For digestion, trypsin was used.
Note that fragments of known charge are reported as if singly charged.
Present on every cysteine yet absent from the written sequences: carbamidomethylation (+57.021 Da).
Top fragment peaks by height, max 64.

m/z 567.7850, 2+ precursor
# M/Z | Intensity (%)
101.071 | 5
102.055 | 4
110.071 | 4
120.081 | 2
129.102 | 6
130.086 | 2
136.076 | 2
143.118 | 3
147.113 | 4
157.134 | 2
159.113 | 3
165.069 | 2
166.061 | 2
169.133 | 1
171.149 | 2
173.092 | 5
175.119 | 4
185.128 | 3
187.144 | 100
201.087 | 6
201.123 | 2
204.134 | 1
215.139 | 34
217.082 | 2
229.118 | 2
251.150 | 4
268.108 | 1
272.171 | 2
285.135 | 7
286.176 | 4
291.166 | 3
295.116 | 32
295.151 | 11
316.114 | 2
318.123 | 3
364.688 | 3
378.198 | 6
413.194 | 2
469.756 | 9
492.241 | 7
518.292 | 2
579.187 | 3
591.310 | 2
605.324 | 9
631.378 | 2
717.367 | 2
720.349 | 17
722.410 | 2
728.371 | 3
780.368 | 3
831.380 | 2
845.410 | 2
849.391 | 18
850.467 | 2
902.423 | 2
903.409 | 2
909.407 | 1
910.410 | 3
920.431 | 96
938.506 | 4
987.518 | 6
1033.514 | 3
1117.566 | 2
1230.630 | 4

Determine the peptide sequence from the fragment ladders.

The precursor appears at m/z 567.7850 with charge 2+; its neutral mass is 1133.555 Da.

Stepping through the y ions from the C-terminus, beginning from water plus a proton (19.018):
y1 147.113: +128.095 = K
y2 204.134: +57.021 = G
y3 291.166: +87.032 = S
y4 378.198: +87.032 = S
y5 492.241: +114.043 = N
y6 605.324: +113.083 = L/I
y7 720.349: +115.025 = D
y8 849.391: +129.042 = E
y9 920.431: +71.040 = A
y10 1033.514: +113.083 = L/I
Last y ion to whole peptide (MH+): 101.05 = T

b ladder, read from the N-terminal end, beginning with a proton (1.007):
b2 215.139: +214.132 = a gap consistent with L/I + T
b3 286.176: +71.037 = A

The matching peptide is TLAEDLNSSGK; 1133.556 Da is its calculated mass. The mass differences alone cannot distinguish L from I.

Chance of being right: 0.99
Peaks accounted for: 187.144 is a2+; 920.431 is y9+; 215.139 is b2+; 849.391 is y8+; 720.349 is y7+; 605.324 is y6+; 492.241 is y5+; 201.087 is internal AE; 129.102 is y1-H2O+; 378.198 is y4+; 173.092 is internal AE-CO; 286.176 is b3+; 147.113 is y1+; 102.055 is immonium E; 291.166 is y3+; 1033.514 is y10+; 185.128 is internal LA; 201.123 is internal DL-CO; 831.380 is y8-H2O+; 903.409 is y9-NH3+; 902.423 is y9-H2O+; 229.118 is internal DL; 157.134 is internal LA-CO; 316.114 is internal AED; 130.086 is y1-NH3+; 204.134 is y2+